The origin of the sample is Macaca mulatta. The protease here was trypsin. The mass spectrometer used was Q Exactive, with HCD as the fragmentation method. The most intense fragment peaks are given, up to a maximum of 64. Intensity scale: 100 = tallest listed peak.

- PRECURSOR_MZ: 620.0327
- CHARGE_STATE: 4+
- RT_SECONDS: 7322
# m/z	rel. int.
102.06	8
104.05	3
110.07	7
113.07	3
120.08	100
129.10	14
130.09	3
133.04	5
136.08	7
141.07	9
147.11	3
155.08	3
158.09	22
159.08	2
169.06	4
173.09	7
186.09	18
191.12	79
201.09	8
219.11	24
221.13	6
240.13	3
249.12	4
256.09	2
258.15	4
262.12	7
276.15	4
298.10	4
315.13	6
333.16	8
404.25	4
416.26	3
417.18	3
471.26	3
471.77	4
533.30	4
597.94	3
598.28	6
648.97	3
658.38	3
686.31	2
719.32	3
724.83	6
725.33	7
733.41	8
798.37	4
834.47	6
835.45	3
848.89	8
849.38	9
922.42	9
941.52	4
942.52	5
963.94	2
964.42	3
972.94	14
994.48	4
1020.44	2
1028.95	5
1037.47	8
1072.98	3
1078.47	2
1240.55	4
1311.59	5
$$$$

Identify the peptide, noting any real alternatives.
AFNAETFTFHADMC[Carbamidomethyl]TLSEKEK 99%

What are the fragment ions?
147.11,y1
276.15,y2
404.25,y3
533.30,y4
733.41,y6
834.47,y7
994.48,y8
1240.55,y10
1311.59,y11
724.83,y12²⁺
798.37,y13²⁺
848.89,y14²⁺
922.42,y15²⁺
972.94,y16²⁺
648.97,y16³⁺
1037.47,y17²⁺
1072.98,y18²⁺
219.11,b2
333.16,b3
129.10,y1-H2O
130.09,y1-NH3
258.15,y2-H2O
963.94,y16-H2O²⁺
964.42,y16-NH3²⁺
1028.95,y17-NH3²⁺
191.12,a2
158.09,internal NA-CO
173.09,internal AE-CO
186.09,internal NA
201.09,internal AE
221.13,internal TF-CO
249.12,internal TF
262.12,internal FN
315.13,internal NAE
102.06,immonium E
104.05,immonium M
110.07,immonium H
120.08,immonium F
133.04,immonium C(cam)
725.33,y12²⁺ 13C
849.38,y14²⁺ 13C